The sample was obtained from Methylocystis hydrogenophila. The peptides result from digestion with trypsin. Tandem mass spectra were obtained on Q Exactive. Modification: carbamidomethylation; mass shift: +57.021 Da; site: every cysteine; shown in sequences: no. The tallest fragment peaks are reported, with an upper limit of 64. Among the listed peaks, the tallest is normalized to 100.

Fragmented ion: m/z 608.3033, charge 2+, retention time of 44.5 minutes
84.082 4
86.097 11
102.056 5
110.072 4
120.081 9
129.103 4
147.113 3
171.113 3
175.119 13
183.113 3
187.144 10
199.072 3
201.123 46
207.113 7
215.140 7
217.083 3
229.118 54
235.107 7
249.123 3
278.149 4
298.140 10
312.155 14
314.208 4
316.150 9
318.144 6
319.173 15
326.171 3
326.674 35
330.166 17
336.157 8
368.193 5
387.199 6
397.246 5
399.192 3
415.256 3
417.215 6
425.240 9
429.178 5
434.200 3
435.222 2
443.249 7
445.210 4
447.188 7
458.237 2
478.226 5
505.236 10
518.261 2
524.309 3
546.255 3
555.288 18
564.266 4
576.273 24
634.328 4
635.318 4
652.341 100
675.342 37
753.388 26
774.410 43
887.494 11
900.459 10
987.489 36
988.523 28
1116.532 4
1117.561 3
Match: VESFTPPAPDR (99%)
Mods: none
Calculated mass: 1214.5932 Da
Precursor mass error: -0.9 ppm
Order taken from the database: P9-D10
Assigned peaks: 175.12: y1 +R; 387.20: y3 +PD; 458.24: y4 +A; 555.29: y5 +P; 278.15: y5^2+; 652.34: y6 +P; 326.67: y6^2+; 753.39: y7 +T; 900.46: y8 +F; 987.49: y9 +S; 1116.53: y10 +E; 229.12: b2 +VE; 316.15: b3 +S; 564.27: b5 +FT; 634.33: y6-18; 635.32: y6-17; 368.19: y7-18^2+; 298.14: b3-18; 445.21: b4-18; 546.26: b5-18; 201.12: a2; 199.07: internal ES-18; 207.11: internal SF-28; 217.08: internal ES; 235.11: internal SF; 249.12: internal FT; 318.14: internal SFT-18; 336.16: internal SFT; 478.23: internal PPAPD; 102.06: imm. E; 120.08: imm. F
Looks chimeric with: VETIVVAADGSR (2+), giving 319.17: y3; 330.17: b3; 434.20: y4; 443.25: b4; 505.24: y5; 576.27: y6; 675.34: y7; 774.41: y8; 887.49: y9